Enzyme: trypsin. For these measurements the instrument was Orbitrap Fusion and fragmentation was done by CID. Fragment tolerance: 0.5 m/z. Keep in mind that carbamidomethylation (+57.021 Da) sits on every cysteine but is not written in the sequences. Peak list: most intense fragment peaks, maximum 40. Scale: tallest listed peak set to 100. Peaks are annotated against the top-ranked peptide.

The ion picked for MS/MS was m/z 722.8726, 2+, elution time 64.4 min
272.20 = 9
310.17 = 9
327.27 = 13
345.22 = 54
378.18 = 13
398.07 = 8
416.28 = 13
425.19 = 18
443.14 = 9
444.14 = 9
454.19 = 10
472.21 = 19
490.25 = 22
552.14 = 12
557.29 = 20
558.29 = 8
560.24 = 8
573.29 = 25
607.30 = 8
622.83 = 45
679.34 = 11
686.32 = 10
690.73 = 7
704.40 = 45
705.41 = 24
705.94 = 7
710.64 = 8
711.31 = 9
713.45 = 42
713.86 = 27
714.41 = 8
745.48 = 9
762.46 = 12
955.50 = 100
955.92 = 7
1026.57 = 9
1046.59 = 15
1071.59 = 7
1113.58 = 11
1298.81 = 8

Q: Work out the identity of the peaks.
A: 560.24 (y5); 745.48 (y7 +GQ); 955.50 (y9 +PI); 1026.57 (y10 +A); 1113.58 (y11 +S); 557.29 (y11++); 622.83 (y12++ +M); 490.25 (b5); 1298.81 (b13); 472.21 (b5-H2O); 713.45 (parent-H2O++)

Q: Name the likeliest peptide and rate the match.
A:
1. TVMSAPIGQNLDAK | 99%